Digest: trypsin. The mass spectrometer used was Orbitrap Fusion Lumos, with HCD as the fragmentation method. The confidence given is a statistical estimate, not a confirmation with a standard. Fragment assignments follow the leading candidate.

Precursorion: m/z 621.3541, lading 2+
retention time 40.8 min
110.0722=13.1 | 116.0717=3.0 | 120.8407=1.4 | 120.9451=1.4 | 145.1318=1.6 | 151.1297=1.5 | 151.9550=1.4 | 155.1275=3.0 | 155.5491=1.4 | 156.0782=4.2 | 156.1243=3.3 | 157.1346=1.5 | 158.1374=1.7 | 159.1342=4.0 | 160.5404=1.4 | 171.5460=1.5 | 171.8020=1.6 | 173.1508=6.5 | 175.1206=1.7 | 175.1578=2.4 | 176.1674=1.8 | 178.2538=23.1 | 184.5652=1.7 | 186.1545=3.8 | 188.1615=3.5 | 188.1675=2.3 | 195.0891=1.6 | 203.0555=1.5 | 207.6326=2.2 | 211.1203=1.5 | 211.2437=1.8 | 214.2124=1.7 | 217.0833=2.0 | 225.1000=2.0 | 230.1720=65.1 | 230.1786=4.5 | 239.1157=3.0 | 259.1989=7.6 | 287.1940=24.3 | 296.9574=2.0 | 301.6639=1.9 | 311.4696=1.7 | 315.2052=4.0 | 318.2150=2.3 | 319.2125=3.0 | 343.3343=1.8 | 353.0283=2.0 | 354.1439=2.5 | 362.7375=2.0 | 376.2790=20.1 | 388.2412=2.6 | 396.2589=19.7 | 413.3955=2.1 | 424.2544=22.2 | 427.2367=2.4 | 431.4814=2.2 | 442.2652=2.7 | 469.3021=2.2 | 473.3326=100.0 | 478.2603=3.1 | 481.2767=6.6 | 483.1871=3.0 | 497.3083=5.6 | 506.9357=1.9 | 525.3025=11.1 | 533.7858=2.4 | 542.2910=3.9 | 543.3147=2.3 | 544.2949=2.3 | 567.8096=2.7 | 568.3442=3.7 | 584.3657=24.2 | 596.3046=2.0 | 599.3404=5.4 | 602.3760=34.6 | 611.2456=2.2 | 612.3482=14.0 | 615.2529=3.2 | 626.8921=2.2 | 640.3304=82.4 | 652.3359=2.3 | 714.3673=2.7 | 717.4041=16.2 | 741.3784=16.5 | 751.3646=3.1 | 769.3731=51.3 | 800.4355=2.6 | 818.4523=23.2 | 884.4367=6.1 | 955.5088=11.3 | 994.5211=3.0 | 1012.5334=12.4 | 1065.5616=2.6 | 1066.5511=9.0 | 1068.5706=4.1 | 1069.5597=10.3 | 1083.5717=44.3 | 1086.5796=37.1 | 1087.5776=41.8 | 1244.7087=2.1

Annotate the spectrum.
imm. H 110.0722
int(HT-CO) 211.1203
int(TD) 217.0833
cleaved tag 230.1720
int(HT) 239.1157
a1 259.1989
b1 287.1940
int(HTD) 354.1439
y1 376.2790
a2 396.2589
b2 424.2544
y2 473.3326
y6^2 478.2603
int(HTDE) 483.1871
a3 497.3083
b3 525.3025
y3-H2O 584.3657
y3 602.3760
precursor-H2O^2 612.3482
b4 640.3304
y4 717.4041
a5 741.3784
b5-H2O 751.3646
b5 769.3731
y5-H2O 800.4355
y5 818.4523
y6 955.5088

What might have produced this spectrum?
(tmt)-GHTDEPK(tmt)
Estimated confidence: firm